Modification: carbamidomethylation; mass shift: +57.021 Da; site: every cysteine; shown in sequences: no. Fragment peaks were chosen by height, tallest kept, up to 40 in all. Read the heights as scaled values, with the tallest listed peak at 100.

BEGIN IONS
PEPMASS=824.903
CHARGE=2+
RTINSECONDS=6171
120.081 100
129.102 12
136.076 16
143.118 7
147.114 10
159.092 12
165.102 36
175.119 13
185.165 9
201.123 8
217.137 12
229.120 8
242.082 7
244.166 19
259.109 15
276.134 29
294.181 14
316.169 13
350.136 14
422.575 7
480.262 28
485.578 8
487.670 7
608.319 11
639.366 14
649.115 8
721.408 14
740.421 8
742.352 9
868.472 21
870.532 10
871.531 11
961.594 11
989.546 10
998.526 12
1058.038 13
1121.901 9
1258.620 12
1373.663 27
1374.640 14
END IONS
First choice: FQDNFEFIQWFK
Probability: 99%
Alternative assignments: nothing close
Modifications: none
Formula: C82H105N17O20
Explained intensity: 51%
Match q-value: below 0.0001
Protein: Microtubule-associated protein RP/EB family member 3 (Mapre3, Q6PER3)
Peak labels: [(120.081, "Imm-F"), (276.134, "b2"), (480.262, "y3"), (1373.663, "y10"), (868.472, "y6"), (259.109, "b2-NH3"), (294.181, "y2"), (721.408, "y5"), (129.102, "y1-H2O"), (1258.620, "y9"), (159.092, "Imm-W"), (608.319, "y4"), (147.114, "y1"), (742.352, "y11-H2O^2")]

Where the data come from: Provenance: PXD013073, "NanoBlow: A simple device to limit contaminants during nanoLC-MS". Sample from Mus musculus. Recorded for this sample: material: brain tryptic digest; dose: 100 ng peptide injected. Protease: trypsin. The measurements used Q Exactive as the mass spectrometer and HCD for fragmentation.